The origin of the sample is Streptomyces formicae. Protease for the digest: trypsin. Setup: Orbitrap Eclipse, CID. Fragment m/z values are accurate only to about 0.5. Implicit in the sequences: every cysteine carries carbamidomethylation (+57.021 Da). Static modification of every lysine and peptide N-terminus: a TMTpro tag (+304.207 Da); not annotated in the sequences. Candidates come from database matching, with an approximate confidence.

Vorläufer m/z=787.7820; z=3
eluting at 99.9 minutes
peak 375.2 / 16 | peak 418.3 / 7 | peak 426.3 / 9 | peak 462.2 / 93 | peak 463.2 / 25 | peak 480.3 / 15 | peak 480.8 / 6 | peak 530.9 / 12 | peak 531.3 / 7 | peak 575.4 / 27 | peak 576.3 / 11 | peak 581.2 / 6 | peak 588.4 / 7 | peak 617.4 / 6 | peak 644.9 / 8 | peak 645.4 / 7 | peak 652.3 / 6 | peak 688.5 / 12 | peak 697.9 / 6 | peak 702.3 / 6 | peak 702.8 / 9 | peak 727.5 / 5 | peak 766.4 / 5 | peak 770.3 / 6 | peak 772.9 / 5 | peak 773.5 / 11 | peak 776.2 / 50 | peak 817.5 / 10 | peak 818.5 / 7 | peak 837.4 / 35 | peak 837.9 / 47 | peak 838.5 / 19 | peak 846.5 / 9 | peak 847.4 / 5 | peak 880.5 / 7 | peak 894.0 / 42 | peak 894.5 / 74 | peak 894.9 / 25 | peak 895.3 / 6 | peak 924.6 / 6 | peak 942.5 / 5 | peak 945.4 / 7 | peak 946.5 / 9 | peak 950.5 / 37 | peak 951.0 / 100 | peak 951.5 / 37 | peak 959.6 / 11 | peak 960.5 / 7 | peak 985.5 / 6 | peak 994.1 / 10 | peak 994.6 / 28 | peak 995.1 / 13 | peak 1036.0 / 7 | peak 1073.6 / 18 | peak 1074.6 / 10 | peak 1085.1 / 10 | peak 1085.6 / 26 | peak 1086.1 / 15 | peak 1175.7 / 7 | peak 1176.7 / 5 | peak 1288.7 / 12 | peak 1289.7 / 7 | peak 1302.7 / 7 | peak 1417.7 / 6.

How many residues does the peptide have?
Residues: 19.

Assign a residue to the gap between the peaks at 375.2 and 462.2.
The gap is 87.0, which matches serine (S), residue mass 87.0.

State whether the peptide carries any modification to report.
No, none to report.

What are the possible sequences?
LAQTAGLTDIQQEILSTVR (confidence 99%)

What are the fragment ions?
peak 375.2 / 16 [y3] | peak 418.3 / 7 [b1] | peak 426.3 / 9 [?] | peak 462.2 / 93 [y4] | peak 463.2 / 25 [y4 iso1] | peak 480.3 / 15 [b7^2] | peak 480.8 / 6 [?] | peak 530.9 / 12 [b8^2] | peak 531.3 / 7 [?] | peak 575.4 / 27 [y5] | peak 576.3 / 11 [y5 iso1] | peak 581.2 / 6 [?] | peak 588.4 / 7 [b9^2] | peak 617.4 / 6 [b3] | peak 644.9 / 8 [b10^2] | peak 645.4 / 7 [?] | peak 652.3 / 6 [?] | peak 688.5 / 12 [y6] | peak 697.9 / 6 [?] | peak 702.3 / 6 [?] | peak 702.8 / 9 [?] | peak 727.5 / 5 [?] | peak 766.4 / 5 [?] | peak 770.3 / 6 [?] | peak 772.9 / 5 [b12^2] | peak 773.5 / 11 [?] | peak 776.2 / 50 [?] | peak 817.5 / 10 [y7] | peak 818.5 / 7 [?] | peak 837.4 / 35 [?] | peak 837.9 / 47 [b13^2] | peak 838.5 / 19 [?] | peak 846.5 / 9 [b6] | peak 847.4 / 5 [b6 iso1] | peak 880.5 / 7 [?] | peak 894.0 / 42 [?] | peak 894.5 / 74 [b14^2] | peak 894.9 / 25 [?] | peak 895.3 / 6 [?] | peak 924.6 / 6 [?] | peak 942.5 / 5 [?] | peak 945.4 / 7 [y8] | peak 946.5 / 9 [?] | peak 950.5 / 37 [?] | peak 951.0 / 100 [b15^2] | peak 951.5 / 37 [?] | peak 959.6 / 11 [b7] | peak 960.5 / 7 [b7 iso1] | peak 985.5 / 6 [?] | peak 994.1 / 10 [b16^2] | peak 994.6 / 28 [?] | peak 995.1 / 13 [?] | peak 1036.0 / 7 [?] | peak 1073.6 / 18 [y9] | peak 1074.6 / 10 [y9 iso1] | peak 1085.1 / 10 [b18-H2O^2] | peak 1085.6 / 26 [?] | peak 1086.1 / 15 [?] | peak 1175.7 / 7 [b9] | peak 1176.7 / 5 [b9 iso1] | peak 1288.7 / 12 [b10] | peak 1289.7 / 7 [b10 iso1] | peak 1302.7 / 7 [?] | peak 1417.7 / 6 [?].

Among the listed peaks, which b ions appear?
b1, b3, b6, b7, b8, b9, b10, b12, b13, b14, b15 and b16.

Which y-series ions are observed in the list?
y3, y4, y5, y6, y7, y8 and y9.

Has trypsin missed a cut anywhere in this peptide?
Missed cleavages: none.